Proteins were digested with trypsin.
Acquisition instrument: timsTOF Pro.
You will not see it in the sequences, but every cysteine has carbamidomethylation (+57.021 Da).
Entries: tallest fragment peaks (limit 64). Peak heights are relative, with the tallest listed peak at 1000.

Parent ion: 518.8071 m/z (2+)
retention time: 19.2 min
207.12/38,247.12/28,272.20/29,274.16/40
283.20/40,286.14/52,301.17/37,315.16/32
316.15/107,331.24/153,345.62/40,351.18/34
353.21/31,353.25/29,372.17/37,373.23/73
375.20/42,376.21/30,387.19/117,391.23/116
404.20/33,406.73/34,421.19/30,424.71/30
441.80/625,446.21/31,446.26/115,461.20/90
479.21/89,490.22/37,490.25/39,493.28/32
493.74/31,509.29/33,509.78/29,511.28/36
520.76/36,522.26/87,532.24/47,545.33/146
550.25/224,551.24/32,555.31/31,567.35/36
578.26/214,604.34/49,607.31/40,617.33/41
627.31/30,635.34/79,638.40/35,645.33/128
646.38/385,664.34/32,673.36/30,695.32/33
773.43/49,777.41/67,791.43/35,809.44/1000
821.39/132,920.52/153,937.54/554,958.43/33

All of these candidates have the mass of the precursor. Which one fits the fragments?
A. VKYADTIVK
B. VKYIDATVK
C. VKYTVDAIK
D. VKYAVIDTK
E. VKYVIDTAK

C fits best.

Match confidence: 99%
Fragment assignments:
VDA internal: 286.14
TVD internal: 316.15
y3: 331.24
b3-H2O: 373.23
TVDA internal: 387.19
b3: 391.23
y4: 446.26
YTVD internal: 479.21
y5: 545.33
y6: 646.38
b7: 777.41
y7-H2O: 791.43
y7: 809.44
y8-NH3: 920.52
y8: 937.54